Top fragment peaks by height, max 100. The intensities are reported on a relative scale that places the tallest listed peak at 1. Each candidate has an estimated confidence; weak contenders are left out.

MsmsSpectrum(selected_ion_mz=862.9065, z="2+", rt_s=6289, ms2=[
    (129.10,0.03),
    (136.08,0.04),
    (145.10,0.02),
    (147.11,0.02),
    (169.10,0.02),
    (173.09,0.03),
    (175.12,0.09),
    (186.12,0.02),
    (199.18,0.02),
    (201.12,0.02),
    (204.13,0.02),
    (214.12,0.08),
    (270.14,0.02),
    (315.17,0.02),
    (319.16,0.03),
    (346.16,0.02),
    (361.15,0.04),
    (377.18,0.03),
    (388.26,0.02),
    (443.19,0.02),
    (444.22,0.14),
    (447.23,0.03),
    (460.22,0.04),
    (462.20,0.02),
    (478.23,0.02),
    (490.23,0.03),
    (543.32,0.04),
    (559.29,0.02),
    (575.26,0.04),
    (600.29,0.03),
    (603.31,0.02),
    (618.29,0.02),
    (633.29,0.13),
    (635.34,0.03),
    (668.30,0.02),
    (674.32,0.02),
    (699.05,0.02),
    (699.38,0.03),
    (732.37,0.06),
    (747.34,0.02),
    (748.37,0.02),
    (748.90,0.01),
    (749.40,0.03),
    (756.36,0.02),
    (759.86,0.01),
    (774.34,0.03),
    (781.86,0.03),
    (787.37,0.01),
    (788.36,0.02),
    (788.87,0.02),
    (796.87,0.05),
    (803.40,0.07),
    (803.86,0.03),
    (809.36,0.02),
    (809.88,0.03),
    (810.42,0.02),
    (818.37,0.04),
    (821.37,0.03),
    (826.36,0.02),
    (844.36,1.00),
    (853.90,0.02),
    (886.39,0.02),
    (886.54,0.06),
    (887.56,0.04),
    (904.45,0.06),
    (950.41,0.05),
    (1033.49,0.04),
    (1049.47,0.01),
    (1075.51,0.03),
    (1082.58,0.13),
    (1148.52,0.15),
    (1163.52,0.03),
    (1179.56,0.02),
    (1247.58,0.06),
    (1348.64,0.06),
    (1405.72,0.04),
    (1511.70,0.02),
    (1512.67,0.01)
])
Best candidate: VNYTVDETAVGEGGSAR
Conf.: 99%
Formula: C71H113N21O29; Theoretical neutral mass: 1723.8013 Da; Precursor mass error: -1.7 ppm; Bonds covered: 11 of 16; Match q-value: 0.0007; Measured neutral mass: 1723.798 Da
Assignments: 175.12: y1, 447.23: y5, 633.29: y7, 732.37: y8, 803.40: y9, 904.45: y10, 1033.49: y11, 1148.52: y12, 1247.58: y13, 1348.64: y14, 1511.70: y15, 756.36: y15^2, 214.12: b2, 377.18: b3, 478.23: b4, 821.37: b7, 315.17: y3-H2O, 444.22: y10-NH3^2, 747.34: y15-H2O^2, 460.22: b4-H2O, 559.29: b5-H2O, 674.32: b6-H2O, 186.12: a2, 853.90: parent-H2O^2, 136.08: Imm-Y

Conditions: Cleavage enzyme: trypsin. Measured on Q Exactive (HCD).